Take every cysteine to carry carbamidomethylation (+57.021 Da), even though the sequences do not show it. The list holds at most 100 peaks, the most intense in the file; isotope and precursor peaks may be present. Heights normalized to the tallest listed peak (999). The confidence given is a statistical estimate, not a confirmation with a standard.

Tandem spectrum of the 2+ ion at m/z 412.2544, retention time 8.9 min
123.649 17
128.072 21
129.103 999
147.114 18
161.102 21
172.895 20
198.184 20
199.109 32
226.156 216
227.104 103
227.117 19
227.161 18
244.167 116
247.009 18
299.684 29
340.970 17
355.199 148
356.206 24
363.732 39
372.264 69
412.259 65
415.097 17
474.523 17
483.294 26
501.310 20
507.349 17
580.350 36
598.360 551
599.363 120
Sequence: PKEKPPK, 0.90
Calculated monoisotopic mass: 822.4963 Da; Precursor error: -2.5 ppm
Matched peaks: 129.103 (y1-18), 598.360 (y5), 226.156 (b2), 355.199 (b3), 599.363 (y5 M+1), 244.167 (y2), 412.259 (parent^2), 363.732 (y6^2), 580.350 (b5), 299.684 (y5^2), 483.294 (b4), 356.206 (b3 M+1), 147.114 (y1), 227.161 (b2 M+1)

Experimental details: Peptides were generated by digestion with trypsin. Run on Orbitrap Exploris 480, fragmented with HCD.